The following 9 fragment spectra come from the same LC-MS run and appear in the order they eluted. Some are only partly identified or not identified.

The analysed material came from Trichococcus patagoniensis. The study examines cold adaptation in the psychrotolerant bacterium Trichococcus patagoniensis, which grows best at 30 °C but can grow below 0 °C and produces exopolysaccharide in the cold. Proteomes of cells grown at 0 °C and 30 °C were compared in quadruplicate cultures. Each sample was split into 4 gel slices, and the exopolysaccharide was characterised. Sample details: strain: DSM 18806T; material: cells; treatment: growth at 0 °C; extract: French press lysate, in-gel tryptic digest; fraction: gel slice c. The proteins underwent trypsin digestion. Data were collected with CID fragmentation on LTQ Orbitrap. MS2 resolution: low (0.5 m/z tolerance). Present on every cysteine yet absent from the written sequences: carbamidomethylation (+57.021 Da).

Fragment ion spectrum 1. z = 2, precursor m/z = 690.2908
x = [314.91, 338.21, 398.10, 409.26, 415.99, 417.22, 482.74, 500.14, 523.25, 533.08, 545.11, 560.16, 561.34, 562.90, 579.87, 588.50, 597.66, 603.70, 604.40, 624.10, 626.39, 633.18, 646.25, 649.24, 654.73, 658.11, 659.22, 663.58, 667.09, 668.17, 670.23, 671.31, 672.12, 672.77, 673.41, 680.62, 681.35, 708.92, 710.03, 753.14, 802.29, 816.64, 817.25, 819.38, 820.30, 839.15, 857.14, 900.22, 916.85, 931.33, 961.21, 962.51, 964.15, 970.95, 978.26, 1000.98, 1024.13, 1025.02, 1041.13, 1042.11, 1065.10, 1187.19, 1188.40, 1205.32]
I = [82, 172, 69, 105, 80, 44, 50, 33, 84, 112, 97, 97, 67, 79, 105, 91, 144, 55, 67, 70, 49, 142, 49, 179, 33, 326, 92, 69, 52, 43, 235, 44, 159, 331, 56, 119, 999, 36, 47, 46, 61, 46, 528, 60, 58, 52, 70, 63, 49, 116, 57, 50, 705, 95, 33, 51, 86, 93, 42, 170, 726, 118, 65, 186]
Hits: {"GGAETFM(ox)M(ox)NAYR": "high"}
Mods: oxidation on M7 and oxidation on M8 | Calculated monoisotopic mass: 1378.5646 Da | Precursor mass error: +1.8 ppm | Bond coverage: 9 of 11 | Measured neutral mass: 1378.567 Da | Residues whose order the peaks leave open: N9-A10
Peak labels: 338.21 [y2], 523.25 [y4], 670.23 [y5], 817.25 [y6], 964.15 [y7], 482.74 [y7^2], 1065.10 [y8], 533.08 [y8^2], 597.66 [y9^2], 633.18 [y10^2], 314.91 [b4], 415.99 [b5], 710.03 [b7], 857.14 [b8], 1042.11 [b10], 1205.32 [b11], 398.10 [b5-H2O], 545.11 [b6-H2O], 839.15 [b8-H2O], 1024.13 [b10-H2O], 1187.19 [b11-H2O], 409.26 [y3 or y6^2], 681.35 [precursor-H2O^2], 671.31 [y5 M+1]

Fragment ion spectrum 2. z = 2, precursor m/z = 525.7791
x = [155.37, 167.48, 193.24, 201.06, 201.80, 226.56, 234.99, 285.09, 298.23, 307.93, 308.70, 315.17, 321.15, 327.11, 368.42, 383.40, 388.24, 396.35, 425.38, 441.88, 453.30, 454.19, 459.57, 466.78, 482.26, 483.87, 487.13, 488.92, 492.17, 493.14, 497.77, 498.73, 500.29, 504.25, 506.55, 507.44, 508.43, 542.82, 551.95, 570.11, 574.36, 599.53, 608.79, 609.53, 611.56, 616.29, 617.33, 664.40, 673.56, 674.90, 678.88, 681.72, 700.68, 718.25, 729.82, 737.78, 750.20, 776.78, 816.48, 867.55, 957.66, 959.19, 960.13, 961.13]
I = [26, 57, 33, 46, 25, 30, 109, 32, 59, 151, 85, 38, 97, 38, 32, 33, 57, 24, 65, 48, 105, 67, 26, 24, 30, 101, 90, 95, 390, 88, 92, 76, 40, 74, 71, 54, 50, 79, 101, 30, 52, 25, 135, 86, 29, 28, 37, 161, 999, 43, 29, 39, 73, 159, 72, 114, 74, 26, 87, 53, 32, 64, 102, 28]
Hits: {"YAAEGIADLK": "medium"}
Measured neutral mass: 1049.544 Da
Peak labels: 616.29 [y6], 816.48 [y8], 234.99 [b2], 492.17 [b5], 493.14 [b5 M+1]

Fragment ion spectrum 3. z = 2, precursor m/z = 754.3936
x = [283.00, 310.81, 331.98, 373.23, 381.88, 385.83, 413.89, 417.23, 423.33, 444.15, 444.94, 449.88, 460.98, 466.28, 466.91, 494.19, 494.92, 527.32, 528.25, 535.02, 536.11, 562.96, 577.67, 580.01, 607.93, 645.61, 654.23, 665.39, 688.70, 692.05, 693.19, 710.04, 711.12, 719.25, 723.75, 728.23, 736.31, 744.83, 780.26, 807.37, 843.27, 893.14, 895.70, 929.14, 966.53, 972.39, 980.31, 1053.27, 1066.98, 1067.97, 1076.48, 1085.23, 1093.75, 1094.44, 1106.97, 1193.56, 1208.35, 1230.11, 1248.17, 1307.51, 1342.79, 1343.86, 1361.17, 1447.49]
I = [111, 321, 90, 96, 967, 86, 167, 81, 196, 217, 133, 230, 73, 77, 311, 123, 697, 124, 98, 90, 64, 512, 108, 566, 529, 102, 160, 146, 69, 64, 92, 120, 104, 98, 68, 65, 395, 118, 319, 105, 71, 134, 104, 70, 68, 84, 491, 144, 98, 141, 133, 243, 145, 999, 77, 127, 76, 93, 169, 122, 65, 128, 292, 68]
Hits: {"AENVNSLDELYIK": "high"}
Mods: none | Calculated monoisotopic mass: 1506.7566 Da | Precursor mass error: +10.6 ppm | Bond coverage: 10 of 12 | Measured neutral mass: 1506.773 Da | Residues whose order the peaks leave open: A1-E2, I12-K13
Peak labels: 665.39 [y5], 780.26 [y6], 893.14 [y7], 980.31 [y8], 1094.44 [y9], 1193.56 [y10], 1307.51 [y11], 654.23 [y11^2], 413.89 [b4], 728.23 [b7], 843.27 [b8], 972.39 [b9], 1085.23 [b10], 1248.17 [b11], 710.04 [b7-H2O], 385.83 [a4]

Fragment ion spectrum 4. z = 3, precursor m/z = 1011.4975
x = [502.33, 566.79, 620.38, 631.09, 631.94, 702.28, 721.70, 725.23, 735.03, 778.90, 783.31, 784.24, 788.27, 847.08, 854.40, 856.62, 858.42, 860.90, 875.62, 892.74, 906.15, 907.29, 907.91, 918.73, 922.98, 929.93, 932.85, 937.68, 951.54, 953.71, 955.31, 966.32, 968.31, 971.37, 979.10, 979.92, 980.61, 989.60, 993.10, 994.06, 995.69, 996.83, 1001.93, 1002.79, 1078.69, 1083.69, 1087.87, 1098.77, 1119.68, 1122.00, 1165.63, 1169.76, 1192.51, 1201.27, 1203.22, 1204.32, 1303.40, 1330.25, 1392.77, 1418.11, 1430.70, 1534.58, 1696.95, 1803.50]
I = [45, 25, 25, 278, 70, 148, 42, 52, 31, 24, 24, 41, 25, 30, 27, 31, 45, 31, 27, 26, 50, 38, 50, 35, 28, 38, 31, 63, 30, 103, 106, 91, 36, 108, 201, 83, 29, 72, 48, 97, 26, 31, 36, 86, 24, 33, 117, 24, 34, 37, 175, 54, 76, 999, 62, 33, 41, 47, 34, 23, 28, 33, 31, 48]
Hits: {"DVLVTPDTKTDEQGNDYGLIGVAPPM(ox)DR": "fairly high"}
Mods: oxidation on M26 | Calculated monoisotopic mass: 3031.4444 Da | Precursor mass error: +8.6 ppm | Bond coverage: 4 of 27 | Measured neutral mass: 3031.471 Da | Residues whose order the peaks leave open: D1-L19, G21-V22, P24-R28
Peak labels: 631.09 [y5], 702.28 [y6], 858.42 [y8], 971.37 [y9], 1165.63 [b22^2], 1201.27 [b23^2], 783.31 [y7-H2O], 784.24 [y7-NH3], 966.32 [b18-NH3^2 or b18-H2O^2], 631.94 [y5 M+1]

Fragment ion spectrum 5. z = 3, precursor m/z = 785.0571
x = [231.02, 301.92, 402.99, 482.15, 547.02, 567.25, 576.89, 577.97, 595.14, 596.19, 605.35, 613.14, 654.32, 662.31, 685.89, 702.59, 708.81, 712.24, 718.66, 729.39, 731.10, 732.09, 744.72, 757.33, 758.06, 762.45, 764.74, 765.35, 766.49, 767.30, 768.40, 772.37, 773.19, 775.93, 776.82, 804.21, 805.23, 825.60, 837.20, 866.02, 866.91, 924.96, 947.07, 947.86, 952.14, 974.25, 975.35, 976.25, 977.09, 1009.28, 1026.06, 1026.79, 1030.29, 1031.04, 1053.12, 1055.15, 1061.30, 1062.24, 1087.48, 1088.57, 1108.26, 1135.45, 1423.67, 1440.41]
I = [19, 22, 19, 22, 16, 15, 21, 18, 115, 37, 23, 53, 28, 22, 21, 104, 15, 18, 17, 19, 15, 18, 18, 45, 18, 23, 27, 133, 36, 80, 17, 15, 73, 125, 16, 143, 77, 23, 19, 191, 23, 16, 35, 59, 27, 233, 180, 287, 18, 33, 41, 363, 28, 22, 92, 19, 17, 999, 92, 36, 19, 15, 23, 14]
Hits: {"TEATGYGLVYYTQEM(ox)LKANGK": "fairly high"}
Mods: oxidation on M15 | Calculated monoisotopic mass: 2352.1308 Da | Precursor mass error: +7.9 ppm | Bond coverage: 5 of 20 | Measured neutral mass: 2352.149 Da | Residues whose order the peaks leave open: T1-E2, G7-K21
Peak labels: 866.02 [y15^2], 947.86 [y16^2], 976.25 [y17^2], 1026.79 [y18^2], 1062.24 [y19^2], 1053.12 [y19-H2O^2], 702.59 [y19-H2O^3], 605.35 [b6-H2O], 662.31 [b7-H2O], 974.25 [b17-H2O^2], 595.14 [a6], 765.35 [a8]

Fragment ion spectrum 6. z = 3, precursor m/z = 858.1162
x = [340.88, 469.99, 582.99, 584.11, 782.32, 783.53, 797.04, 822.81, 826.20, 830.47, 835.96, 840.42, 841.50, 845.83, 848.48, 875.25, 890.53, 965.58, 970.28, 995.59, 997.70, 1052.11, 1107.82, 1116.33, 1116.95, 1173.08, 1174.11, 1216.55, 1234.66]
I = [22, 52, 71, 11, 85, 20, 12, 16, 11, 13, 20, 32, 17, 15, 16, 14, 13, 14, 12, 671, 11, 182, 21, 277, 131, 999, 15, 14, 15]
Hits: {"NIIEIPLSDAEQEKMDLSANTLK": "fairly high"}
Mods: none | Calculated monoisotopic mass: 2571.3102 Da | Precursor mass error: +6.4 ppm | Bond coverage: 4 of 22 | Measured neutral mass: 2571.327 Da | Residues whose order the peaks leave open: N1-I2, P6-K23
Peak labels: 995.59 [y18^2], 1052.11 [y19^2], 1116.33 [y20^2], 1173.08 [y21^2], 340.88 [b3], 469.99 [b4], 582.99 [b5], 782.32 [y21^3 or b14-NH3^2], 584.11 [b5 M+1]

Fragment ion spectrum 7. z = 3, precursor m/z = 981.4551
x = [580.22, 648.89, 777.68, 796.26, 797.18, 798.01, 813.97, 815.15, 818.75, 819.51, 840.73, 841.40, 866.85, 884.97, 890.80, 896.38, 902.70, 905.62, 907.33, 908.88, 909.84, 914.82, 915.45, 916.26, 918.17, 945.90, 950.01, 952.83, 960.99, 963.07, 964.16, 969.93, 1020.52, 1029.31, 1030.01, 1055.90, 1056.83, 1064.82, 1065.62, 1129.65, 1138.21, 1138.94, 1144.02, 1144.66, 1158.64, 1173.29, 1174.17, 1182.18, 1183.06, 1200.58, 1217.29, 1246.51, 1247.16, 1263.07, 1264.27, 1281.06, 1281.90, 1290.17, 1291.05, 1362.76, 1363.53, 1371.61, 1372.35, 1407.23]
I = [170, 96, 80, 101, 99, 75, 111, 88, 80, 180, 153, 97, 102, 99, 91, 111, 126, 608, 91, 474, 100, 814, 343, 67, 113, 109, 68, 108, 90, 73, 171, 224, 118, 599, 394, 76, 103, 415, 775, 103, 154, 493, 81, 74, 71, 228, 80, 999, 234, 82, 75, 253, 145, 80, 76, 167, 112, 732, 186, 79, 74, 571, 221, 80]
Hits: {"SLYSESFATFESDDVYNHTDAAGFIR": "fairly high"}
Mods: none | Calculated monoisotopic mass: 2941.3042 Da | Precursor mass error: +13.3 ppm | Bond coverage: 7 of 25 | Measured neutral mass: 2941.343 Da | Residues whose order the peaks leave open: S1-L2, S4-E5, T9-F10, E11-R26
Peak labels: 905.62 [y16^2], 1029.31 [y18^2], 1064.82 [y19^2], 1138.94 [y20^2], 1182.18 [y21^2], 1290.17 [y23^2], 1371.61 [y24^2], 914.82 [y24^3], 580.22 [b5], 1055.90 [y19-H2O^2], 1362.76 [y24-H2O^2], 796.26 [b7-H2O], 1217.29 [b22-H2O^2], 1246.51 [y22^2 or y11-H2O]

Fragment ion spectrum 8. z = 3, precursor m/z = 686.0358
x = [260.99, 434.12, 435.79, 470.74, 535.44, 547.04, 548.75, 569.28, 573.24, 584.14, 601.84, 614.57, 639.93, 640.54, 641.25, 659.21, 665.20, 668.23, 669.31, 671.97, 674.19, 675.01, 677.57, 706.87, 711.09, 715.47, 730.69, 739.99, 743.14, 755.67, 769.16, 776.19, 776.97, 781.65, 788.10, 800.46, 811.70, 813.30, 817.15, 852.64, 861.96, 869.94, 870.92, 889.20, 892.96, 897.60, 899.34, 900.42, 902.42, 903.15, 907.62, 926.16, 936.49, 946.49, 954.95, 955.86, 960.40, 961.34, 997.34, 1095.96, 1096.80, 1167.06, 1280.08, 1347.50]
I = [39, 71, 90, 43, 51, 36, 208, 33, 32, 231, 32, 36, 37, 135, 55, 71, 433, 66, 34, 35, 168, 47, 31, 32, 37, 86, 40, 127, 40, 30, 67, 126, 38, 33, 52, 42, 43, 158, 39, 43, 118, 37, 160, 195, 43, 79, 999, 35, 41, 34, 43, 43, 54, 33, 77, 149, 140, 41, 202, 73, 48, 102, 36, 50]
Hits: {"IQEVEGIEVVAINDLTDAK": "high"}
Mods: none | Calculated monoisotopic mass: 2055.0736 Da | Precursor mass error: +5.8 ppm | Bond coverage: 8 of 18 | Measured neutral mass: 2055.086 Da | Residues whose order the peaks leave open: I1-I7, E8-V9, N13-D14, T16-A18
Peak labels: 434.12 [y4], 547.04 [y5], 776.19 [y7], 889.20 [y8], 960.40 [y9], 769.16 [b7], 997.34 [b9], 548.75 [b10^2], 584.14 [b11^2], 640.54 [b12^2], 955.86 [b18^2], 899.34 [y17-NH3^2 or y17-H2O^2], 961.34 [y9 M+1]

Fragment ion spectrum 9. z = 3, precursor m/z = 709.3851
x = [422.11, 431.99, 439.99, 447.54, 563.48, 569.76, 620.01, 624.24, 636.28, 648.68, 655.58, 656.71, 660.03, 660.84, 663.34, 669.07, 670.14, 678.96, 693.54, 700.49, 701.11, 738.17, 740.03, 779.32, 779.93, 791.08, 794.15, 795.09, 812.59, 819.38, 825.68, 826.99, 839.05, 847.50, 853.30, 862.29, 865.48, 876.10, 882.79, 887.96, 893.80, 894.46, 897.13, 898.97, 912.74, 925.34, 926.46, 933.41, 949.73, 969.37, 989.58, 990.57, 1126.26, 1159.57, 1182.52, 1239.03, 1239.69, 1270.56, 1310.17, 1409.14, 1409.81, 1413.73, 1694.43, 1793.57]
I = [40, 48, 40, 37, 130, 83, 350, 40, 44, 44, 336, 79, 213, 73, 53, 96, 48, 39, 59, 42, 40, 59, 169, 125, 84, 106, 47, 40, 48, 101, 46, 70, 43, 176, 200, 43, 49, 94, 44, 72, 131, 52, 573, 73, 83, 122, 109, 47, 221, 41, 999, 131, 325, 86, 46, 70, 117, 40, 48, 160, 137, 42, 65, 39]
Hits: {"NITAEQVADAILAVDGLVGKE": "fairly high"}
Mods: none | Calculated monoisotopic mass: 2125.1267 Da | Precursor mass error: +3.2 ppm | Bond coverage: 7 of 20 | Measured neutral mass: 2125.133 Da | Residues whose order the peaks leave open: N1-I2, T3-I11, D15-V18, G19-K20
Peak labels: 949.73 [y19^2], 1126.26 [b11], 1239.69 [b12], 620.01 [b12^2], 655.58 [b13^2], 1409.81 [b14], 897.13 [b18^2], 989.58 [b20^2], 700.49 [y7-NH3], 839.05 [b17-H2O^2]